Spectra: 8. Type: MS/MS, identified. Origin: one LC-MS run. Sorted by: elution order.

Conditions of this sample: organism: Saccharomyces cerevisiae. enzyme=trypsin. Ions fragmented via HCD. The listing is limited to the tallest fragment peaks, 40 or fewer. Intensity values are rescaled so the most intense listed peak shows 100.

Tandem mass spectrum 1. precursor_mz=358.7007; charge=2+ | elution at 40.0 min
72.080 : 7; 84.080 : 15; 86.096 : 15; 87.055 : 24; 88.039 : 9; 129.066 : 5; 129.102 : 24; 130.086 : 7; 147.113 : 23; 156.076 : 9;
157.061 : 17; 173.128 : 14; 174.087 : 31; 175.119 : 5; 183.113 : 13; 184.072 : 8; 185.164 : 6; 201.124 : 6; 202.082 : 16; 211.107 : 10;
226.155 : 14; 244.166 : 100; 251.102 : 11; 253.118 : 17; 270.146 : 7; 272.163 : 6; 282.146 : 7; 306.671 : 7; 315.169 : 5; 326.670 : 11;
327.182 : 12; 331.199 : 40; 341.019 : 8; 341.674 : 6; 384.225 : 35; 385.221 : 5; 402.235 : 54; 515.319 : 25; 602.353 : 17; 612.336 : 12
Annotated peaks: y1 +K 147.113; y2 +P 244.166; y3 +S 331.199; y4 +A 402.235; y5 +L 515.319; y6 +S 602.353; b2 +NS 202.082; b3 +L 315.169; y1-H2O 129.102; y1-NH3 130.086; y2-H2O 226.155; y4-H2O 384.225; b2-H2O 184.072; a1 87.055; a2 174.087; SL-CO internal 173.128; SL-H2O internal 183.113; SL internal 201.124; immonium K-NH3 84.080; immonium L/I 86.096
Putative peptide: NSLASPK (high)
Molecular formula: C30H53N9O11
Calculated monoisotopic mass: 715.3865 Da
Mass error: +0.5 ppm
Intensity explained: 73%

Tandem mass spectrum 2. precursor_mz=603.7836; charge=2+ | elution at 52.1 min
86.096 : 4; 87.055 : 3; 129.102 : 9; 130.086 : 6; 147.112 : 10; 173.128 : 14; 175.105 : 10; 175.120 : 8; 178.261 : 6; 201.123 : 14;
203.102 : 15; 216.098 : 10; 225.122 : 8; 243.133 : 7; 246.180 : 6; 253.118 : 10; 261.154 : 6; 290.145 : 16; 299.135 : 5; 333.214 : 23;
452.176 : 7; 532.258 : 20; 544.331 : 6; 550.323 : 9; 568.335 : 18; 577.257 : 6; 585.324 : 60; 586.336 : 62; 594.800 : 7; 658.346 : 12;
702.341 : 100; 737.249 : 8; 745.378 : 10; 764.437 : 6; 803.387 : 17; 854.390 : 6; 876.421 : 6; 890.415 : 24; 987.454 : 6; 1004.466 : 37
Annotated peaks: y1 +R 175.120; y2 +D 290.145; y6 702.341; y7 +T 803.387; y8 +S 890.415; y9 +N 1004.466; b2 +TT 203.102; b3-H2O 299.135; a2 175.105; immonium L/I 86.096; immonium N 87.055
Putative peptide: TTNSTPSIDDR (high)
Molecular formula: C47H79N15O22
Calculated monoisotopic mass: 1205.5524 Da
Mass error: +0.2 ppm
Intensity explained: 39%

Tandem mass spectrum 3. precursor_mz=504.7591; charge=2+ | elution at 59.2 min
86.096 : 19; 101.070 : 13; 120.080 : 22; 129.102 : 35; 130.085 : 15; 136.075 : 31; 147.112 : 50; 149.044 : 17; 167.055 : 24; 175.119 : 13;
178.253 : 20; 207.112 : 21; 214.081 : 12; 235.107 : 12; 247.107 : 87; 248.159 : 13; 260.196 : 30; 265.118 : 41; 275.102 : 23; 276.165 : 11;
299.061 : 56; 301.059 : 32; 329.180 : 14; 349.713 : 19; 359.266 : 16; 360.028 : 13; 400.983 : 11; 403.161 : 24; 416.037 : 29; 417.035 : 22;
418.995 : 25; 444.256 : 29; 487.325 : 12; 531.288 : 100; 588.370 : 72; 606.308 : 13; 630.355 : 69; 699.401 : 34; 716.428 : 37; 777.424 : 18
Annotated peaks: y1 +R 175.119; y2 +T 276.165; y4 +PA 444.256; y5 +S 531.288; y6 +V 630.355; y7 +F 777.424; b3-H2O 214.081; immonium F 120.080
Putative peptide: GSSFVSPATR (high)
Molecular formula: C43H69N13O15
Calculated monoisotopic mass: 1007.5036 Da
Mass error: +0.0 ppm
Intensity explained: 24%

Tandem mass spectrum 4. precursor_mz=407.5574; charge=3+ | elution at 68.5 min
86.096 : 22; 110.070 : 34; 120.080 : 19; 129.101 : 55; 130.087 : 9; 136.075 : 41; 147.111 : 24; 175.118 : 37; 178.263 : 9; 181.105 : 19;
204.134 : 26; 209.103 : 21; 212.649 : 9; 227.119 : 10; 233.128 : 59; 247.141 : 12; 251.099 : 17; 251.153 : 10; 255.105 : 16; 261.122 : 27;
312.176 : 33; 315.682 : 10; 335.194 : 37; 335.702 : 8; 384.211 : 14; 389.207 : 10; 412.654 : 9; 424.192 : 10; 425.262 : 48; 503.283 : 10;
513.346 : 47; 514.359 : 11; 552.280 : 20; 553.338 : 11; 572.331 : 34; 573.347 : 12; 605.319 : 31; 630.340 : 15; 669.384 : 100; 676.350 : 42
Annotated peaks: y1 +R 175.118; y2 +H 312.176; y3 +I 425.262; y4 +F 572.331; y5 +P 669.384; y5 2+ 335.194; b4 552.280; YP-CO internal 233.128; YP internal 261.122; immonium L/I 86.096; immonium H 110.070; immonium F 120.080; immonium Y 136.075
Putative peptide: KYPYPFIHR (high)
Molecular formula: C61H85N15O12
Calculated monoisotopic mass: 1219.6502 Da
Mass error: +0.1 ppm
Intensity explained: 52%

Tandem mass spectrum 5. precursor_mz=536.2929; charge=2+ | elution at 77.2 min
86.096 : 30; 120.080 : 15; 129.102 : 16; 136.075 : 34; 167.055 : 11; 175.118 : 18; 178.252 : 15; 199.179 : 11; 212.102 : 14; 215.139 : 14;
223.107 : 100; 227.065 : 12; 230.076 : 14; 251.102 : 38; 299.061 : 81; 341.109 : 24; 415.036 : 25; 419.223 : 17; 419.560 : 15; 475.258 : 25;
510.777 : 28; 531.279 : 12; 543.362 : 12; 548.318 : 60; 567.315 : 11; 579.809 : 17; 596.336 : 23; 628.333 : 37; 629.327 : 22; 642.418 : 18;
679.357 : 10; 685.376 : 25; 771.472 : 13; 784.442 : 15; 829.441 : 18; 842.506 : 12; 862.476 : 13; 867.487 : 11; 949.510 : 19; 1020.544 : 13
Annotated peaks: y1 +R 175.118; y5 543.362; y6 +V 642.418; y7 +E 771.472; y8 +A 842.506; b2 +ND 230.076; immonium L/I 86.096
Putative peptide: NDAEVLLAAR (fairly high)
Molecular formula: C45H78N14O16
Calculated monoisotopic mass: 1070.5720 Da
Mass error: -0.7 ppm
Intensity explained: 13%

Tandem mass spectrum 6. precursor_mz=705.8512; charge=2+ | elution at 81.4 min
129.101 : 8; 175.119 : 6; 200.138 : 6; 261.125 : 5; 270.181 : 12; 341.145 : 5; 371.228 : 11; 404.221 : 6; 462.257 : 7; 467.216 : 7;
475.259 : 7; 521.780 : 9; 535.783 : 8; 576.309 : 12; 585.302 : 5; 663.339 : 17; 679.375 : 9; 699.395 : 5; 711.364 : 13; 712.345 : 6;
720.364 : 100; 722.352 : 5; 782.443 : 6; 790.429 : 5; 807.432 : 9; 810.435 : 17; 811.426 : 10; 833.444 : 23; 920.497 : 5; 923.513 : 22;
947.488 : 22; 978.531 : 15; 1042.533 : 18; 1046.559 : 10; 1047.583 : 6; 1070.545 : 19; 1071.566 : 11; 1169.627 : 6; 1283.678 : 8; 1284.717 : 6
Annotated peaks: y1 +R 175.119; y3 +YE 467.216; y5 +VI 679.375; y6 +Q 807.432; y6 2+ 404.221
Putative peptide: VEDM(ox)LQVIYER (fairly high)
Molecular formula: C61H99N15O21S
Calculated monoisotopic mass: 1409.6861 Da
Mass error: +1.3 ppm
Intensity explained: 8%

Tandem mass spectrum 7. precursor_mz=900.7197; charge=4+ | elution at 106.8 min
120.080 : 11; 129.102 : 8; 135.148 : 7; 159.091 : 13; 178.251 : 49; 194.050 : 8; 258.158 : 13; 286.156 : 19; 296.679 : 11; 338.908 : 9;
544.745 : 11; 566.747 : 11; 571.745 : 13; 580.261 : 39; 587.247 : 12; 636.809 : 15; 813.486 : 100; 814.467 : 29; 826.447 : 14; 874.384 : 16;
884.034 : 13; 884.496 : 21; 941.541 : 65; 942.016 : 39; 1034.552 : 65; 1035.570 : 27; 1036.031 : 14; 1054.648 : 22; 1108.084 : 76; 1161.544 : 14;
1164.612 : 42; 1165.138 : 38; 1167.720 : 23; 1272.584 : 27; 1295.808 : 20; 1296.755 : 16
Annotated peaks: y7 813.486; y9 +LK 1054.648; y11 +QL 1295.808; y17 2+ 1034.552; y18 2+ +F 1108.084; y19 2+ +I 1164.612; y20 3+ +L 814.467; b2 +VW 286.156; b9 2+ 544.745; b10 2+ +A 580.261; b11 +L 1272.584; b11 2+ 636.809; b10-NH3 2+ 571.745; a2 258.158; immonium F 120.080; immonium W 159.091
Putative peptide: VWNKPSDM(ox)NALIFWDDNELQLLKPSLVLER (fairly high)
Molecular formula: C164H255N41O48S
Calculated monoisotopic mass: 3598.8494 Da
Mass error: +0.1 ppm
Intensity explained: 55%

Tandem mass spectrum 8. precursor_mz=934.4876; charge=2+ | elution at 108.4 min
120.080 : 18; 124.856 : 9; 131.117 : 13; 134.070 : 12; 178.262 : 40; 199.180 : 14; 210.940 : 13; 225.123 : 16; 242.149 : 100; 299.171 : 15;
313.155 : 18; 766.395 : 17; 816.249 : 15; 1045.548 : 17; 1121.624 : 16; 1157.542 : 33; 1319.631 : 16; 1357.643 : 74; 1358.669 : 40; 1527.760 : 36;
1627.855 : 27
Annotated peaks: y6 766.395; y9 +DEF 1157.542; y11 +TV 1357.643; y13 +GI 1527.760; b2 +LQ 242.149; b2-NH3 225.123; immonium F 120.080
Putative peptide: LQVGITVDEFYDDILK (fairly high)
Molecular formula: C86H134N18O28
Calculated monoisotopic mass: 1866.9615 Da
Mass error: -0.5 ppm
Intensity explained: 53%